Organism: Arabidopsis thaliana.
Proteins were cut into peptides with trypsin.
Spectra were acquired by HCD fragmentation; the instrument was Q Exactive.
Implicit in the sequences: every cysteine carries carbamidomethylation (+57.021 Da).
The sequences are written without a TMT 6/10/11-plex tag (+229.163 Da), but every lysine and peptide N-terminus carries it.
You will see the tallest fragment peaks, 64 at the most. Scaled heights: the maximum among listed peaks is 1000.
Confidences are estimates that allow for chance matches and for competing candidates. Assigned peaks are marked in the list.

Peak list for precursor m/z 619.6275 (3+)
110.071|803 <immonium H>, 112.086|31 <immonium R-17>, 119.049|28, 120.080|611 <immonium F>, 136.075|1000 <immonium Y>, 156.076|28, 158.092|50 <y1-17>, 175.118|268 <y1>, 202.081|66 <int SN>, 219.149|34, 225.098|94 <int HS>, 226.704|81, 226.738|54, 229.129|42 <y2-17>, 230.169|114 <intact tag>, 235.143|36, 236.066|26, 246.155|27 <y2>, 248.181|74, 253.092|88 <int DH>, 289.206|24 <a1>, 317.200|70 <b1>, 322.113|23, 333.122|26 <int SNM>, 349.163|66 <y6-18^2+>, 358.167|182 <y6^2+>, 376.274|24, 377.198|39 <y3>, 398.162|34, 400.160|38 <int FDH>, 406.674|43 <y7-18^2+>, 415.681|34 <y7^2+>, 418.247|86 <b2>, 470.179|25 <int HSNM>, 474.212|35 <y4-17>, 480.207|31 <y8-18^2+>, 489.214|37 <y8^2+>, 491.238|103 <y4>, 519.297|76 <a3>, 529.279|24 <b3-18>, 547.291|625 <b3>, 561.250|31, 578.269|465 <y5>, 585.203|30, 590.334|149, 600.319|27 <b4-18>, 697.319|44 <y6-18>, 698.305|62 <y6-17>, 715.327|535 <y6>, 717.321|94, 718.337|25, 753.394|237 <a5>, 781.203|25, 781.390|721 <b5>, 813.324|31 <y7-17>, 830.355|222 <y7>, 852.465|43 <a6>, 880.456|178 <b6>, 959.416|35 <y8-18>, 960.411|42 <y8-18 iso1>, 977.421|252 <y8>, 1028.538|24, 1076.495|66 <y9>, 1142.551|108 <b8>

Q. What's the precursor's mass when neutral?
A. 1855.861 Da, obtained as 3 × (m/z − 1.00728).

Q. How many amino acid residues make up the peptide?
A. It contains 14 residues.

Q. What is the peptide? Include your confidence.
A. STEAYVFDHSNMAR
Match confidence: very high